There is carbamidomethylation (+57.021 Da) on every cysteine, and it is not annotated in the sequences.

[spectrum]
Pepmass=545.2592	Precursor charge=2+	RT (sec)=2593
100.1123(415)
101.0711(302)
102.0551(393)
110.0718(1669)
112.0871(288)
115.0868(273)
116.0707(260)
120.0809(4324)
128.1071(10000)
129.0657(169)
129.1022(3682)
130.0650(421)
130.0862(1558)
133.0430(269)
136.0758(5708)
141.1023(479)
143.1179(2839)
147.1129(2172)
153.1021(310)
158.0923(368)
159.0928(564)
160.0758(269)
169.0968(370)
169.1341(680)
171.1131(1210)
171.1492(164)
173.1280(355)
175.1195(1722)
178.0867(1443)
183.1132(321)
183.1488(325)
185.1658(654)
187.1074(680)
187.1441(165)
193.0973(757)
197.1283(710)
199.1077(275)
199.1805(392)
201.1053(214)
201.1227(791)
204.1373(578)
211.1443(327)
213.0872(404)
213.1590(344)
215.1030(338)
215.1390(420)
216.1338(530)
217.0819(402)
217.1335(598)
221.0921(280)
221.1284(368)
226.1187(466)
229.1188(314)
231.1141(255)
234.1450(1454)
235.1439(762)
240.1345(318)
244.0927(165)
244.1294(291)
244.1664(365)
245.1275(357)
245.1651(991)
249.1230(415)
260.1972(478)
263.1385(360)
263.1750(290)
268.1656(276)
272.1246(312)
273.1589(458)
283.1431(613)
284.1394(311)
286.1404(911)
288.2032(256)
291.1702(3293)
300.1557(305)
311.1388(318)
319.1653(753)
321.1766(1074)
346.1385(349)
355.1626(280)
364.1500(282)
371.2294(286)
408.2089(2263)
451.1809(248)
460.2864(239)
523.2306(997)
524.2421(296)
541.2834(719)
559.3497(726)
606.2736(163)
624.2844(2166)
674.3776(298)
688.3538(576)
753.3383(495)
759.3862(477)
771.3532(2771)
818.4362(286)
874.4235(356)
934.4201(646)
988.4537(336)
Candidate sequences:
- [+42.0106]-IYFTDSSSK, probability 99%
Mods: acetylation on the N-terminus; Elemental formula: C49H72N10O18; Error: +1.1 ppm; Matched intensity: 56%; Cleavages seen: 8 of 8; Protein: Adipocyte plasma membrane-associated protein (APMAP, Q9HDC9); Protein's organism: Homo sapiens; Residues whose order the peaks leave open: none
Peak assignments:
ion	m/z
Imm-F	120.0809
a1	128.1071
y1-18	129.1022
y1-17	130.0862
Imm-Y	136.0758
y1	147.1129
y2-18	216.1338
internal TD	217.0819
internal FT-28	221.1284
internal FT-18	231.1141
y2	234.1450
internal FT	249.1230
internal YF-28	283.1431
a2	291.1702
internal YF	311.1388
b2	319.1653
y3	321.1766
internal FTD-18	346.1385
internal FTD	364.1500
y4	408.2089
internal FTDS	451.1809
y5	523.2306
y6-18	606.2736
y6	624.2844
y7-18	753.3383
y7	771.3532
y8	934.4201

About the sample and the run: The sample was sourced from Homo sapiens. The sample: material: ejaculated spermatozoa. Enzymatic digestion was performed using trypsin. Fragmentation | HCD.